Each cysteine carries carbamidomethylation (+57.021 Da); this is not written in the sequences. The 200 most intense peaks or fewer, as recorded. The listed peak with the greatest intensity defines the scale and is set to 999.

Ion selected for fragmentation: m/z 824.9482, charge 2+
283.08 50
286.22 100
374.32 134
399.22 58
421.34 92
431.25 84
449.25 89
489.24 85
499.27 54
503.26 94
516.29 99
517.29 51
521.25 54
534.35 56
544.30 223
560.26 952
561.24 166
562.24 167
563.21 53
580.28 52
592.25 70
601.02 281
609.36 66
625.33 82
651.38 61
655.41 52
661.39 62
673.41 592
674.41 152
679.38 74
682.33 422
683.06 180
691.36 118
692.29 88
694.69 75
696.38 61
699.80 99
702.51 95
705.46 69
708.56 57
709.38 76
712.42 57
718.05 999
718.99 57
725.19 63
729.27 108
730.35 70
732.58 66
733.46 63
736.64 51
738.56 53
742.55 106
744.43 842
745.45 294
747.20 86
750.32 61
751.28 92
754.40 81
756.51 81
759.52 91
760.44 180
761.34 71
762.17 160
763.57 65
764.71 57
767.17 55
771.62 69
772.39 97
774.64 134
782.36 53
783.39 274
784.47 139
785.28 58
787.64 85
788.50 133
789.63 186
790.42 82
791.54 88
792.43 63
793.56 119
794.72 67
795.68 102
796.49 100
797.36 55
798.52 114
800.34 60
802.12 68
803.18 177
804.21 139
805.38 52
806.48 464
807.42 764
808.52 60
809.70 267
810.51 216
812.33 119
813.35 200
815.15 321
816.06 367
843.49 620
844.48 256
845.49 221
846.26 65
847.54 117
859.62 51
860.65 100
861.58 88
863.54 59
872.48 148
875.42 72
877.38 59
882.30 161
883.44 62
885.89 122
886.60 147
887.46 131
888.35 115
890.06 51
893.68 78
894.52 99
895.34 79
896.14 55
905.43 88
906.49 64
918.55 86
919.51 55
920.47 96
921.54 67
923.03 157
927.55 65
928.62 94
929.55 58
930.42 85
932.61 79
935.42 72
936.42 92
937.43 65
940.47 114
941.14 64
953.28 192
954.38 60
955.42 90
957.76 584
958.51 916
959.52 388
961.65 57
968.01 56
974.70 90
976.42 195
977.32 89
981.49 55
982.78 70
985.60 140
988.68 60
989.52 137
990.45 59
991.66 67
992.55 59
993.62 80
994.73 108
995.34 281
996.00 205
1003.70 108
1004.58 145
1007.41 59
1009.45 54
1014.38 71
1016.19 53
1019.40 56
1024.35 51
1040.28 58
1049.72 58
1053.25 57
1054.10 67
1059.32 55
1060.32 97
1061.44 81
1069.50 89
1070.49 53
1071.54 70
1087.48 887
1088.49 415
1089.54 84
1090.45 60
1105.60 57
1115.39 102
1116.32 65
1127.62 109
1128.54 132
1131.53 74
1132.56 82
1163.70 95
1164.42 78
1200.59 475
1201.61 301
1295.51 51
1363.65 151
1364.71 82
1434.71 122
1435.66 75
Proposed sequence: TLAYLEDVAIGEAKR 99%
Mods: none
Elemental formula: C73H121N19O24
Calculated mass: 1647.8832 Da
Intensity explained: 44%
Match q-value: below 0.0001
Precursor neutral mass: 1647.882 Da
Residues the ladder does not order: A13-R15
Fragment ions: 286.22 is b(3)+; 374.32 is y(3)+; 431.25 is b(4)-H2O+; 449.25 is b(4)+; 503.26 is y(4)+; 534.35 is a(5)+; 544.30 is b(5)-H2O+; 560.26 is y(5)+; 561.24 is y(5)+ isotope; 562.24 is b(5)+; 563.21 is b(5)+ isotope; 601.02 is y(11)++; 655.41 is y(6)-H2O+; 673.41 is y(6)+; 674.41 is y(6)+ isotope; 682.33 is y(12)++; 691.36 is b(6)+; 718.05 is y(13)++; 744.43 is y(7)+; 745.45 is y(7)+ isotope; 774.64 is y(14)++; 806.48 is b(7)+; 816.06 is prec-H2O++; 843.49 is y(8)+; 844.48 is y(8)+ isotope; 905.43 is b(8)+; 906.49 is b(8)+ isotope; 940.47 is y(9)-H2O+; 958.51 is y(9)+; 959.52 is y(9)+ isotope; 976.42 is b(9)+; 977.32 is b(9)+ isotope; 1069.50 is y(10)-H2O+; 1071.54 is b(10)-H2O+; 1087.48 is y(10)+; 1088.49 is y(10)+ isotope; 1128.54 is b(11)-H2O+; 1200.59 is y(11)+; 1201.61 is y(11)+ isotope; 1363.65 is y(12)+; 1364.71 is y(12)+ isotope; 1434.71 is y(13)+; 1435.66 is y(13)+ isotope

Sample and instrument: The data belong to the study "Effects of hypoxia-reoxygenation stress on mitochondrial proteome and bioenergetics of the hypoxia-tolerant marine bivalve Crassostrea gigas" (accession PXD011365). Species of origin: Magallana gigas. Recorded for this sample: material: gill mitochondria; extract: phosphoprotein-enriched mitochondrial proteins. Protein digestion was performed with trypsin. Fragment masses are of low resolution, good to about 0.5 m/z.